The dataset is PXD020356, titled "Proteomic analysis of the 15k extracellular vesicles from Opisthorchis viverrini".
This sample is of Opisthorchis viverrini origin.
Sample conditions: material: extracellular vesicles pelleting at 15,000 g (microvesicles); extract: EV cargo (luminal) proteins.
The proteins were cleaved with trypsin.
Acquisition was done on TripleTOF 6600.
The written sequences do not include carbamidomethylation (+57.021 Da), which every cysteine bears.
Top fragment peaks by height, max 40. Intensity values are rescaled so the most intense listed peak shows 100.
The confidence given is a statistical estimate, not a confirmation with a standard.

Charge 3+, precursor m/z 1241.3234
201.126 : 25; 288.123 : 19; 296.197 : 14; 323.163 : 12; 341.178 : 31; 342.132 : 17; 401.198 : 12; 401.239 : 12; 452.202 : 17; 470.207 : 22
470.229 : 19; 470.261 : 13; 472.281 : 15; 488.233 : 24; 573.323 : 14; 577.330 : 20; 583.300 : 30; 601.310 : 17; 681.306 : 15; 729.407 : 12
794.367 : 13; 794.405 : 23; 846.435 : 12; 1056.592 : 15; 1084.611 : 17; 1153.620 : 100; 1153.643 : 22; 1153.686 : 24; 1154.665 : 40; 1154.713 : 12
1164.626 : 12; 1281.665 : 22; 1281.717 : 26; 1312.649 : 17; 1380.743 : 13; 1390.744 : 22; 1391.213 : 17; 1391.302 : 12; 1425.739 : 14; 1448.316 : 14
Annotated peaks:
846.435: y7
1056.592: y9 +PL
1153.643: y10 +P
577.330: y10++
1281.717: y11 +Q
1380.743: y12 +V
1164.626: y20++
1390.744: y24++
201.126: b2 +IS
401.239: b4 +LS
472.281: b5 +A
601.310: b6 +E
296.197: b3-H2O
583.300: b6-H2O
573.323: a6
342.132: int(PED)
Possible identities:
1) ISLSAEPEDPELIYLNQITSQVQPPLGHLTYQK, probability 90%
Mods: none
Calculated monoisotopic mass: 3720.9251 Da
Intensity explained: 35%
Bonds covered: 11 of 32
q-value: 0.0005
Taxon: Opisthorchis viverrini